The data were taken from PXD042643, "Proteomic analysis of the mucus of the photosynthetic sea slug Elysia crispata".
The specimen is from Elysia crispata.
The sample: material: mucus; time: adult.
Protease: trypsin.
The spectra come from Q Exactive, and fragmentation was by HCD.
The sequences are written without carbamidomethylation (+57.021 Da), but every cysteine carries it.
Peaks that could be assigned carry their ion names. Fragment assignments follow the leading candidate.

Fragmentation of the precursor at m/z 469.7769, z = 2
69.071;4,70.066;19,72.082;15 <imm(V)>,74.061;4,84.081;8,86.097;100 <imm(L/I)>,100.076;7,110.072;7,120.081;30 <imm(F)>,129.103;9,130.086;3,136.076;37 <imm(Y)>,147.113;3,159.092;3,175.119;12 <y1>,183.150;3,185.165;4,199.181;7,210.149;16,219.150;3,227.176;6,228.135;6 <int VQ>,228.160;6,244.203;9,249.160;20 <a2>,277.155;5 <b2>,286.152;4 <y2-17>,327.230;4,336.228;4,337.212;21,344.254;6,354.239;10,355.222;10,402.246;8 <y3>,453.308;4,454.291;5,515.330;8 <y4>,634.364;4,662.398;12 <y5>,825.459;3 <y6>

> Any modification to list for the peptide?
The answer is no.

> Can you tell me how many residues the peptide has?
Length: 7 residues.

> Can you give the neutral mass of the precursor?
937.539 Da, the result of (m/z minus 1.00728) times 2.

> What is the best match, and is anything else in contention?
IYFLVQR
Match confidence: 0.99